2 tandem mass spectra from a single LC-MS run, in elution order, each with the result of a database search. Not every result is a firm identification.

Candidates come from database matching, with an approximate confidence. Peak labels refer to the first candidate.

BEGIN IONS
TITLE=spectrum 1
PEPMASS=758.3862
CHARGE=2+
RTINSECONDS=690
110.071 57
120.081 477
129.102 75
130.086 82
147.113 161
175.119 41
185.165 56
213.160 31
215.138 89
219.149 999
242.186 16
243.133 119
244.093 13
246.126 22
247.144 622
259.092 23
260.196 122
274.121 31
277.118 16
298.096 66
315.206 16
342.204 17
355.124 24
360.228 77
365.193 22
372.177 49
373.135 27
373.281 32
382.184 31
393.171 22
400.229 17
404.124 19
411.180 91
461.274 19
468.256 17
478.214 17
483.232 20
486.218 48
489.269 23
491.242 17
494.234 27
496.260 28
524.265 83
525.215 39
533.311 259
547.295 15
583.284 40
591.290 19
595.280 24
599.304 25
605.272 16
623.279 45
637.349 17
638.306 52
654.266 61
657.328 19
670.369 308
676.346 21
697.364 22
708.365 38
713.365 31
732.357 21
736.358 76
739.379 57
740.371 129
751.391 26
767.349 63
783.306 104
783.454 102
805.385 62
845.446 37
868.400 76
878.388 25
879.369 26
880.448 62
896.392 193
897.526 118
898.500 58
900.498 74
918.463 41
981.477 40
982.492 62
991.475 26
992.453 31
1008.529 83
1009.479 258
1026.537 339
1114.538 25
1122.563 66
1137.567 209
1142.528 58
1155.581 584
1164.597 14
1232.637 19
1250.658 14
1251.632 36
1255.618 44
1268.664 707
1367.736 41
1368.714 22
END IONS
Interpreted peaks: none
Suggested sequence: unassigned

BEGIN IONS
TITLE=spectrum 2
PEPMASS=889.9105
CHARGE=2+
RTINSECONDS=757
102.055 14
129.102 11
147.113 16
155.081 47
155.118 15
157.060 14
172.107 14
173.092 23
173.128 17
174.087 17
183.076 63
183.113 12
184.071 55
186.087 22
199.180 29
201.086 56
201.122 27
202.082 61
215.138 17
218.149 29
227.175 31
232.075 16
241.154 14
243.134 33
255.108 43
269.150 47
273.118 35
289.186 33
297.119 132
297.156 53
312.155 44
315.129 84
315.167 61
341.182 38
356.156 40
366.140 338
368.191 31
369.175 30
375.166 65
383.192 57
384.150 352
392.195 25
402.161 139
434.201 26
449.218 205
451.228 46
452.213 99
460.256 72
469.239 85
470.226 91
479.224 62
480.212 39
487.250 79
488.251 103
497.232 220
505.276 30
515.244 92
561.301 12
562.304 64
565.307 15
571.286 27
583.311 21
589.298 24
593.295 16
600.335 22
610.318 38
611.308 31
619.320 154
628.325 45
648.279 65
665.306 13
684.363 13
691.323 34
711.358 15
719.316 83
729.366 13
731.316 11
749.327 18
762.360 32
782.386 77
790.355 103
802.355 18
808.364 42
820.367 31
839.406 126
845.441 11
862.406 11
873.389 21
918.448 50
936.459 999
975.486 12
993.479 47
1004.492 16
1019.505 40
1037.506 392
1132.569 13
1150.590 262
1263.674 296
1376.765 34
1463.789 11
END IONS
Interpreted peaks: none
Suggested sequence: unidentified

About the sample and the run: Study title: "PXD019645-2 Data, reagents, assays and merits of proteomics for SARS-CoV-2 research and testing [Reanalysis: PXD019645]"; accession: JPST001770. Peptides were generated by digestion with trypsin. Data acquired on Orbitrap Fusion Lumos.